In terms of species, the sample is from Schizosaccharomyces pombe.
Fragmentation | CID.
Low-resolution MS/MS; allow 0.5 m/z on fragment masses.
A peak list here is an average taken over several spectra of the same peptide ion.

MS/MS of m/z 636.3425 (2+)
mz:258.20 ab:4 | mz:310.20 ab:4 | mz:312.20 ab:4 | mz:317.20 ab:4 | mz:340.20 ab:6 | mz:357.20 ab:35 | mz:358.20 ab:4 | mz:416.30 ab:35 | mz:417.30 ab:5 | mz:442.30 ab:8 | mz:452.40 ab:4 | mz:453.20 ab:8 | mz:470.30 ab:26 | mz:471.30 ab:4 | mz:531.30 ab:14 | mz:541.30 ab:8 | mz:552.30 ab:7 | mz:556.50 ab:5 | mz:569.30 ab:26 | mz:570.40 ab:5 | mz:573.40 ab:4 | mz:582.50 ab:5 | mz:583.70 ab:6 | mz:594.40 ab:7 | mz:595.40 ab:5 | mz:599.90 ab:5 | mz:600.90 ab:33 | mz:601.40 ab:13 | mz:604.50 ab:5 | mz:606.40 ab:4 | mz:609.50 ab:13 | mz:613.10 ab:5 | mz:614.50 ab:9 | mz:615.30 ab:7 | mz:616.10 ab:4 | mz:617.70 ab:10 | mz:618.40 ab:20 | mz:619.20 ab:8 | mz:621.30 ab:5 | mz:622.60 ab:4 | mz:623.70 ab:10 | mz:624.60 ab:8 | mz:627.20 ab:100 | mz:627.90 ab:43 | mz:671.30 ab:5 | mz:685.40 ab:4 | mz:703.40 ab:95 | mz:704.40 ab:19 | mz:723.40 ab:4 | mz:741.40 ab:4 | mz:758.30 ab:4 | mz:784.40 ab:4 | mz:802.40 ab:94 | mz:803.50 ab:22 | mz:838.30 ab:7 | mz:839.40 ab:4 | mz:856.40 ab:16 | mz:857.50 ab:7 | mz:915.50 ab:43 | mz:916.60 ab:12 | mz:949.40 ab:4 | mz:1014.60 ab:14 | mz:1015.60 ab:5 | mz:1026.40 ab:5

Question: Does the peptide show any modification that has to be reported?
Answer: Yes, it is modified: carbamidomethylation on C1.

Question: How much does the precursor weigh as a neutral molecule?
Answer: Mass (neutral) 1270.670 Da, computed as (m/z − 1.00728) × 2.

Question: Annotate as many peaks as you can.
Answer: 627.20 parent-H2O²⁺ | 703.40 y7 | 802.40 y8 | 915.50 y9 | 357.20 b3 | 416.30 y4 | 470.30 b4 | 569.30 b5 | 803.50 y8 13C | 704.40 y7 13C | 856.40 b8 | 531.30 y5 | 1014.60 y10 | 916.60 y9 13C | 541.30 a5 | 442.30 a4 | 857.50 b8 13C | 570.40 b5 13C | 1015.60 y10 13C | 417.30 y4 13C | 741.40 b7 | 685.40 y7-H2O | 723.40 b7-H2O | 784.40 y8-H2O | 317.20 y3 | 258.20 b2 | 358.20 b3 13C | 471.30 b4 13C

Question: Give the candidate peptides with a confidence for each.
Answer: C(cam)PVLVATDVAAR
Confidence in the match: almost certain

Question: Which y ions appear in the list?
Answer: y3, y4, y5, y7, y8, y9 and y10.